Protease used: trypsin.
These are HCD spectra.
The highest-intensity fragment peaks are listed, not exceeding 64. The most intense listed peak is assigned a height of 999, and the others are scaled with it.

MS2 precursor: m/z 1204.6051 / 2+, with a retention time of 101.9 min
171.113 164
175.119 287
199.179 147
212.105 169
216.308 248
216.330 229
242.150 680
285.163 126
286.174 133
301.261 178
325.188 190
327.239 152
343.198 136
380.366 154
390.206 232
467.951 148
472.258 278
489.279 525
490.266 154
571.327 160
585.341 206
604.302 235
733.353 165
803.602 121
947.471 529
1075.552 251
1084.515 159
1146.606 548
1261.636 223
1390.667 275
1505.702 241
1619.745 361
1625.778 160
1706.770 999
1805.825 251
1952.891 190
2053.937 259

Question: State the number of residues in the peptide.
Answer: A total of 22 residues.

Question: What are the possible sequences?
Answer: GLAITFVSNDEDAKTLEDVQSR, almost certain, 99%

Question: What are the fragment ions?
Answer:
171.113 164 b2
175.119 287 y1
199.179 147 n/a
212.105 169 n/a
216.308 248 n/a
216.330 229 n/a
242.150 680 b3
285.163 126 n/a
286.174 133 int(AIT)
301.261 178 n/a
325.188 190 n/a
327.239 152 n/a
343.198 136 n/a
380.366 154 n/a
390.206 232 y3
467.951 148 n/a
472.258 278 y4-NH3
489.279 525 y4
490.266 154 n/a
571.327 160 n/a
585.341 206 b6-H2O
604.302 235 y5
733.353 165 y6
803.602 121 n/a
947.471 529 y8
1075.552 251 n/a
1084.515 159 n/a
1146.606 548 y10
1261.636 223 y11
1390.667 275 y12
1505.702 241 y13
1619.745 361 y14
1625.778 160 n/a
1706.770 999 y15
1805.825 251 y16
1952.891 190 y17
2053.937 259 y18